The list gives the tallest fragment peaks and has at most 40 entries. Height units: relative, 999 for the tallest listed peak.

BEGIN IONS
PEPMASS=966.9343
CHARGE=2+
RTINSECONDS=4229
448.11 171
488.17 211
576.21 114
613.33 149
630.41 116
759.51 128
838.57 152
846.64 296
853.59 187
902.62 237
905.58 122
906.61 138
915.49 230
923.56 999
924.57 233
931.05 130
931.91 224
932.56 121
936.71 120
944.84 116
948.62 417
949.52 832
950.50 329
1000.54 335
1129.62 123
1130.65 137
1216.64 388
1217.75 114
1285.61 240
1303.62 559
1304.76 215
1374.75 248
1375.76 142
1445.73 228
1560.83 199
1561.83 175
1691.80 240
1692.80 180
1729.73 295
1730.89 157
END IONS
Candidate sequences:
  (+57.02)-LAMDAASSEFYNKEDGK (60%)
Fragment annotation: 1303.62: y11, 1216.64: y10, 1000.54: y8, 846.64: y15++, 1729.73: b15, 1374.75: y12, 1285.61: y11-H2O, 1691.80: y15, 915.49: b9-H2O, 1445.73: y13, 1304.76: y11 isotope, 488.17: b4, 1560.83: y14, 853.59: y7, 1692.80: y15 isotope, 1561.83: y14 isotope, 448.11: y4, 1730.89: b15 isotope, 1375.76: y12 isotope, 1129.62: y9, 630.41: b6, 576.21: y5, 1217.75: y10 isotope

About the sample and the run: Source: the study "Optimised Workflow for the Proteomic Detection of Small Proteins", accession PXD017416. Source species: Bacillus subtilis subsp. subtilis str. 168. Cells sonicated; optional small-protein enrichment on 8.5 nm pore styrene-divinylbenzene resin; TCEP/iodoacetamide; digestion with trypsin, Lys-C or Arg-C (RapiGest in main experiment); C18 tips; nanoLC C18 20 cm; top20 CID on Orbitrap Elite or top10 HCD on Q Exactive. The sample: strain: 168 trp+; material: cells; extract: Lys-C digest; method: LTQ Orbitrap Elite, CID. The proteins had been digested by trypsin. Frag. method: CID. Fragment tolerance: 0.5 m/z.